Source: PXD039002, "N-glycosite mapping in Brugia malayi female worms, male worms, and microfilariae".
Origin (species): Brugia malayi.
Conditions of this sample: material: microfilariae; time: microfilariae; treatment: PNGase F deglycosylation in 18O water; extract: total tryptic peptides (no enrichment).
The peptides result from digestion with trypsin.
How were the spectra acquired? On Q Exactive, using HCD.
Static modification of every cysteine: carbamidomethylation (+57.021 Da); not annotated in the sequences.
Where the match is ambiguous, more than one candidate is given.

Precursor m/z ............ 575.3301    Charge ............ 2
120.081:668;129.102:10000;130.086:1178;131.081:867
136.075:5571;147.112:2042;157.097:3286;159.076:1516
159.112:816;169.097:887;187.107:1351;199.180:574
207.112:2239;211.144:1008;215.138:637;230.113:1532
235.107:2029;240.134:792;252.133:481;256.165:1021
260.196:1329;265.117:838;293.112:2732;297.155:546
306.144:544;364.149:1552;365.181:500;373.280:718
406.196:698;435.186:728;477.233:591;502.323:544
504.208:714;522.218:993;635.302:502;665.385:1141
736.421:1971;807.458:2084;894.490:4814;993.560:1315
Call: GVVSAAYEIIK
Match confidence: 99%
PTMs: none | Monoisotopic mass: 1148.6441 Da | Error: +1.3 ppm | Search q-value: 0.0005 | Protein: L-lactate dehydrogenase (Bma-ldh-1, A0A0I9N7Y1) | Protein positions: 252-262 | Protein's organism: Brugia malayi | Precursor neutral mass: 1148.646 Da | Residues whose order the peaks leave open: G1-V2
Identified fragments:
120.081:668 [?];129.102:10000 [a2];130.086:1178 [y1-NH3];131.081:867 [int. SA-CO]
136.075:5571 [Y immonium];147.112:2042 [y1];157.097:3286 [b2];159.076:1516 [int. SA]
159.112:816 [int. VS-CO];169.097:887 [int. VS-H2O];187.107:1351 [int. VS];199.180:574 [?]
207.112:2239 [int. AY-CO];211.144:1008 [?];215.138:637 [?];230.113:1532 [int. SAA]
235.107:2029 [int. AY];240.134:792 [?];252.133:481 [?];256.165:1021 [b3]
260.196:1329 [y2];265.117:838 [int. YE-CO];293.112:2732 [int. YE];297.155:546 [?]
306.144:544 [int. AAY];364.149:1552 [int. AYE];365.181:500 [?];373.280:718 [y3]
406.196:698 [int. YEI];435.186:728 [int. AAYE];477.233:591 [int. AYEI];502.323:544 [y4]
504.208:714 [?];522.218:993 [?];635.302:502 [?];665.385:1141 [y5]
736.421:1971 [y6];807.458:2084 [y7];894.490:4814 [y8];993.560:1315 [y9]